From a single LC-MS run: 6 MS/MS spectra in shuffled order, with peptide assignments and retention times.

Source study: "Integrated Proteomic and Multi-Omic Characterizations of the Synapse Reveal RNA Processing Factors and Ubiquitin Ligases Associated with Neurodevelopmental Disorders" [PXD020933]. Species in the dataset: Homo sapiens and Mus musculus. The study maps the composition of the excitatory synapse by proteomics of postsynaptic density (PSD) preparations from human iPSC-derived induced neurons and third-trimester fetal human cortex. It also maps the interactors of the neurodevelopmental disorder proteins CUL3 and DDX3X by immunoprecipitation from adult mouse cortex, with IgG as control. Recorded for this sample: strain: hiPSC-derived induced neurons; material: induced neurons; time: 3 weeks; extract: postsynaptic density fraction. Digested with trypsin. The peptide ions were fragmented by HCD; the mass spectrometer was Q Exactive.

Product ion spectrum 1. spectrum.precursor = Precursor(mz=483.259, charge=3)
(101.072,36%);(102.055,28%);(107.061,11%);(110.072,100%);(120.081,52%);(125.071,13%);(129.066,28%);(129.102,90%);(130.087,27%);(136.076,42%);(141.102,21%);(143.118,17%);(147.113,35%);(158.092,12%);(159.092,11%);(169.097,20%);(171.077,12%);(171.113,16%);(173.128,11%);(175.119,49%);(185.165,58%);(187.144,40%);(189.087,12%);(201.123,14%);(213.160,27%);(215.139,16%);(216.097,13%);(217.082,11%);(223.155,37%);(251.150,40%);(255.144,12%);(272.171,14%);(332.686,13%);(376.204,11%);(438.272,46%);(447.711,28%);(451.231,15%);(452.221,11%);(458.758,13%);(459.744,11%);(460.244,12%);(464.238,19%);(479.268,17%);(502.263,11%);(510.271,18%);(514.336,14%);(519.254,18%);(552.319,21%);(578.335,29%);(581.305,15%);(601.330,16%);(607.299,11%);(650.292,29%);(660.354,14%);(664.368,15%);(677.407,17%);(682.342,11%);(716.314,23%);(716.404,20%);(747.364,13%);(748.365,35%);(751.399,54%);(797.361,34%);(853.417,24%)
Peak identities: 147.113 = y_1, 479.268 = y_4, 578.335 = y_5, 677.407 = y_6, 552.319 = y_10++, 660.354 = y_12++, 129.066 = b_2, 216.097 = b_3, 129.102 = y_1-H2O, 130.087 = y_1-NH3, 514.336 = y_5-CH4SO, 458.758 = y_8-NH3++, 853.417 = b_9-NH3, 101.072 = a_2, 102.055 = imm E
Top candidate: AGSEGLQQVVGM(+15.99)KK (99%)
tR = 26.5 min

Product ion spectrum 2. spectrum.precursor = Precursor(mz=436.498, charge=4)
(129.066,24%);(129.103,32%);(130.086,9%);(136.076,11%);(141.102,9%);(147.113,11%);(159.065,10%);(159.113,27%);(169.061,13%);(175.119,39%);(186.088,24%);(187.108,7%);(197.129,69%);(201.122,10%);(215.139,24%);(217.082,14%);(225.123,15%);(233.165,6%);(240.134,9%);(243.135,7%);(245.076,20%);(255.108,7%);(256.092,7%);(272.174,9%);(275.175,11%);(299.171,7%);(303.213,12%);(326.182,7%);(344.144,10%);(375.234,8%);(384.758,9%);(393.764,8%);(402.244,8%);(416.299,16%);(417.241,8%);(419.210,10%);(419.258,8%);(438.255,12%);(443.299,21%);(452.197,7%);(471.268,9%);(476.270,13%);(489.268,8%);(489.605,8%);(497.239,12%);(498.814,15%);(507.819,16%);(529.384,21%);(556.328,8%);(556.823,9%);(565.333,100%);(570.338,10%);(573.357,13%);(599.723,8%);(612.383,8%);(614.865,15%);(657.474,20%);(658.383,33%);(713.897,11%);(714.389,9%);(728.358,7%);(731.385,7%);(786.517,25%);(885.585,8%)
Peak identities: 175.119 = y_1, 303.213 = y_2, 416.299 = y_3, 529.384 = y_4, 657.474 = y_5, 786.517 = y_6, 393.764 = y_6++, 885.585 = y_7, 443.299 = y_7++, 507.819 = y_8++, 565.333 = y_9++, 614.865 = y_10++, 658.383 = y_11++, 243.135 = b_2, 384.758 = y_6-H2O++, 498.814 = y_8-H2O++, 556.328 = y_9-H2O++, 556.823 = y_9-NH3++, 713.897 = y_12-NH3++, 225.123 = b_2-H2O, 497.239 = b_5-H2O, 215.139 = a_2, 159.113 = internal-SV-CO, 186.088 = internal-GQ, 187.108 = internal-SV, 217.082 = internal-DE-CO, 245.076 = internal-DE, 299.171 = internal-IGQ, 344.144 = internal-VDE
Top candidate: EIGQSVDEVEKLIKR (99%)
tR = 57.3 min

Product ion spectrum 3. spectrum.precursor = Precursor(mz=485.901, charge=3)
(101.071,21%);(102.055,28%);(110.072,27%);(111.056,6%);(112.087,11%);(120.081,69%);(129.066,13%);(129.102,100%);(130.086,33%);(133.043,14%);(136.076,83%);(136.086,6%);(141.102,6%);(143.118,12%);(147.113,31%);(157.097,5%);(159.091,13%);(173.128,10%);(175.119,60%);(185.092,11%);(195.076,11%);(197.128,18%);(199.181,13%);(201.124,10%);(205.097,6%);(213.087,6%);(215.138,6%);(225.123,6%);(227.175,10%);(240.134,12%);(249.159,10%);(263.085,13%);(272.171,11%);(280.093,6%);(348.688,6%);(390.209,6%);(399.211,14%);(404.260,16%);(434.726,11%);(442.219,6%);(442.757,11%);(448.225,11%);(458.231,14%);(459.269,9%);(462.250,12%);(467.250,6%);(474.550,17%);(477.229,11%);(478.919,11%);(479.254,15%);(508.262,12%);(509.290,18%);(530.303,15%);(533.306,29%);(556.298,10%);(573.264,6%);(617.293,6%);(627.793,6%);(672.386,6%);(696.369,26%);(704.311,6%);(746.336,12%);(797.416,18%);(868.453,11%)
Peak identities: 175.119 = y_1, 404.260 = y_3, 533.306 = y_4, 696.369 = y_5, 348.688 = y_5++, 797.416 = y_6, 399.211 = y_6++, 868.453 = y_7, 434.726 = y_7++, 508.262 = y_8++, 390.209 = y_6-H2O++, 195.076 = b_2-NH3, 102.055 = imm E, 112.087 = imm R-NH3, 120.081 = imm F, 136.076 = imm Y
Top candidate: NPDGGFATYETKR (99%)
tR = 28.3 min

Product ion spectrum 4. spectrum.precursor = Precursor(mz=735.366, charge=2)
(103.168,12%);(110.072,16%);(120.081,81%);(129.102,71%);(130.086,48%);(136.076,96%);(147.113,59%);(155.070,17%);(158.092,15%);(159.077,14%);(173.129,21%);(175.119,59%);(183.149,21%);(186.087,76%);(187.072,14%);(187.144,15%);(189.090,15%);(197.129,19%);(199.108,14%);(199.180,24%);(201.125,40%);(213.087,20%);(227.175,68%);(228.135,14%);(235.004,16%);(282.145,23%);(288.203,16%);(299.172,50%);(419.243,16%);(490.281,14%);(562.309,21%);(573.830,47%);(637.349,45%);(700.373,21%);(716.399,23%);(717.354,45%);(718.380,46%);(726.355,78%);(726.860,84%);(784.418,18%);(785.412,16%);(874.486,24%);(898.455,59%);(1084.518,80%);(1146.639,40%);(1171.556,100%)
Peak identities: 175.119 = y_1, 288.203 = y_2, 419.243 = y_3, 490.281 = y_4, 637.349 = y_5, 784.418 = y_6, 898.455 = y_7, 1084.518 = y_9, 1171.556 = y_10, 186.087 = b_2, 299.172 = b_3, 282.145 = b_3-NH3, 158.092 = a_2, 726.355 = precursor-H2O++, 159.077 = internal-GE-CO, 173.129 = internal-LS-CO, 187.072 = internal-GE, 201.125 = internal-LS, 120.081 = imm F, 726.860 = precursor-H2O++ isotope
Top candidate: QGLSGENFFAMLR (99%)
tR = 81.9 min

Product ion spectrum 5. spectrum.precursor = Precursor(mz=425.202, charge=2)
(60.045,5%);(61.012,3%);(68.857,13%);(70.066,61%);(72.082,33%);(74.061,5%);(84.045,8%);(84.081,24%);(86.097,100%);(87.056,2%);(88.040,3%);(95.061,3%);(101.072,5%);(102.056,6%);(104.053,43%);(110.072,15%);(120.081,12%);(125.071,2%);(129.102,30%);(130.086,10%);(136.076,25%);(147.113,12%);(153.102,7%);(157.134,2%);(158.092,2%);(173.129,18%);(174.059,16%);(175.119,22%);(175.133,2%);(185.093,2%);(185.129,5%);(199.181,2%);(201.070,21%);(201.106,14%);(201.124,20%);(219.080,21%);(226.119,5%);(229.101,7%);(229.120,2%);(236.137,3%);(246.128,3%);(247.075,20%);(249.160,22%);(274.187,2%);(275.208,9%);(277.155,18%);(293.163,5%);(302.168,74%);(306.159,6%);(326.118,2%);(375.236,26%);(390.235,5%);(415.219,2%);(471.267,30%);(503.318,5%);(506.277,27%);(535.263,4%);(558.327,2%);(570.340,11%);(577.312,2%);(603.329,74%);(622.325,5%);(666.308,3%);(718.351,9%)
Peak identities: 175.119 = y_1, 274.187 = y_2, 375.236 = y_3, 506.277 = y_4, 603.329 = y_5, 302.168 = y_5++, 718.351 = y_6, 247.075 = b_2, 158.092 = y_1-NH3, 293.163 = y_5-H2O++, 326.118 = b_3-H2O, 219.080 = a_2, 173.129 = internal-TV-CO, 201.106 = internal-PM-CO, 201.124 = internal-TV, 229.101 = internal-PM, 70.066 = imm P, 72.082 = imm V, 74.061 = imm T, 88.040 = imm D, 104.053 = imm M
Top candidate: MDPMTVR (99%)
tR = 30.6 min

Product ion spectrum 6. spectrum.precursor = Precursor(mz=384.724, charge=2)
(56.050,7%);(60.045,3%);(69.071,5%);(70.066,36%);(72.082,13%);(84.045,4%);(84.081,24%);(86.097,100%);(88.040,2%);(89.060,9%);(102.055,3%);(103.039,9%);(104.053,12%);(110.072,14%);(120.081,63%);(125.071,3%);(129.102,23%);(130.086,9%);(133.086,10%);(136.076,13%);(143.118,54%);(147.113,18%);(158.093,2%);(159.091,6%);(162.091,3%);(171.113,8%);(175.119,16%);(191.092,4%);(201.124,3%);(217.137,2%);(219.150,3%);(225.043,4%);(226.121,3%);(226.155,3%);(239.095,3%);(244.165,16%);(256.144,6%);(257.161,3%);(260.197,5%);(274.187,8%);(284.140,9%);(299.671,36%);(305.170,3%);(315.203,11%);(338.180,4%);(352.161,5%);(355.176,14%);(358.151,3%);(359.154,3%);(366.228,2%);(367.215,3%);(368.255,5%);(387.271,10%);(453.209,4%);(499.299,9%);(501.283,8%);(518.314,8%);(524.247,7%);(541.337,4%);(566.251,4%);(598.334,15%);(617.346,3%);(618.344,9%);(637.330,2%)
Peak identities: 147.113 = y_1, 244.165 = y_2, 315.203 = y_3, 501.283 = y_4, 598.334 = y_5, 299.671 = y_5++, 171.113 = b_2, 129.102 = y_1-H2O, 130.086 = y_1-NH3, 226.155 = y_2-H2O, 143.118 = a_2, 256.144 = internal-PW-CO, 284.140 = internal-PW, 355.176 = internal-PWA, 70.066 = imm P, 84.081 = imm K-NH3, 86.097 = imm L/I, 159.091 = imm W
Top candidate: GLPWAPK (99%)
tR = 45.0 min